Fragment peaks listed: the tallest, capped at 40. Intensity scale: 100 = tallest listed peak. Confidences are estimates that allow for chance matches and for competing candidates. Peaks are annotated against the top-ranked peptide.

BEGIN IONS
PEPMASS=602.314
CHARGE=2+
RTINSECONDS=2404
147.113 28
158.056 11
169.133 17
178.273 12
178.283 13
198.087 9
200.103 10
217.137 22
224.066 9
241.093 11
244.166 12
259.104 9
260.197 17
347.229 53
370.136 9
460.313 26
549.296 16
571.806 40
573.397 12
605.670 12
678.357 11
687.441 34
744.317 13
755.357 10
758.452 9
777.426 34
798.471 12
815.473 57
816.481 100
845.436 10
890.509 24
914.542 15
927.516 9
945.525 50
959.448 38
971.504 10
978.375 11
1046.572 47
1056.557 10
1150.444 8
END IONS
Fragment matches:
147.113,y1
158.056,b1
241.093,b2-H2O
259.104,b2
260.197,y2
347.229,y3
370.136,b3-H2O
460.313,y4
573.397,y5
687.441,y6
744.317,b6
798.471,y7-H2O
816.481,y7
927.516,y8-H2O
945.525,y8
1046.572,y9
Proposed peptide: (carb)-NTEENLLSLK
Confidence in the match: probable
PTMs: carbamylation on the N-terminus | Matched intensity: 51% | Cleavages seen: 9 of 9 | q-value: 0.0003 | From protein: Breast cancer type 1 susceptibility protein (BRCA1, P38398) | Protein's organism: Homo sapiens | Neutral mass: 1202.613 Da | Order taken from the database: none

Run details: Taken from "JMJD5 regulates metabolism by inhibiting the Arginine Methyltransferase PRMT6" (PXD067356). Species in the dataset: Homo sapiens and Mus musculus. The digesting enzyme was trypsin. Mass spectrometer: Orbitrap Fusion Lumos. Fragmentation method: HCD.